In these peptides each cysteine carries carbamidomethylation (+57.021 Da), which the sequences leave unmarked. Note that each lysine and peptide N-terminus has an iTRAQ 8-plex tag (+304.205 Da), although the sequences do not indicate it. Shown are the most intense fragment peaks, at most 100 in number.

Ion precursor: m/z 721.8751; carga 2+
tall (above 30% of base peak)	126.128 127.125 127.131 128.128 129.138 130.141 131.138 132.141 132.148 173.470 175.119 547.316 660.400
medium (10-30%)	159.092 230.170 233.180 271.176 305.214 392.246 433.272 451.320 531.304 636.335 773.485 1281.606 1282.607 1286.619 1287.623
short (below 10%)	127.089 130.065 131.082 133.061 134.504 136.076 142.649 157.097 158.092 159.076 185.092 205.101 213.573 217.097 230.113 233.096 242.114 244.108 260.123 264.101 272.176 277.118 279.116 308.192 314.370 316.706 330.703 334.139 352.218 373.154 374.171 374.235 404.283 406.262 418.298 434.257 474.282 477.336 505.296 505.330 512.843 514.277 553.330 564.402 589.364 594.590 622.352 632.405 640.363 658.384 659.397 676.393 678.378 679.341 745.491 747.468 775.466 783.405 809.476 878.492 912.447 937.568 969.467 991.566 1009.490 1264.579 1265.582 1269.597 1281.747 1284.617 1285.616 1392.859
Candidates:
* EAMFEGWIR (confidence 0.90)
Chemical formula: C59[13C]7H99N16[15N]O17S; Share of listed intensity explained: 12%; Bond coverage: 7 of 8; Source protein: Aromatic amino acid aminotransferase 2 (ARO9, P38840); Observed mass: 1441.736 Da; Stretches of unproven order: W7-I8
Fragment matches: 158.092 (y1-NH3+) | 159.092 (imm W) | 175.119 (y1+) | 271.176 (y2-NH3+) | 272.176 (y2-NH3+ M+1) | 305.214 (whole tag) | 406.262 (a1+) | 434.257 (b1+) | 474.282 (y3+) | 505.296 (b2+) | 514.277 (y4-NH3+) | 531.304 (y4+) | 636.335 (b3+) | 783.405 (b4+) | 912.447 (b5+) | 969.467 (b6+) | 1009.490 (y8+)

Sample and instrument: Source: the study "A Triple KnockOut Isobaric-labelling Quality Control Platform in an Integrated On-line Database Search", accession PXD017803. In terms of species, the sample is from Saccharomyces cerevisiae. Digestion: trypsin. Fragment ions were generated by HCD.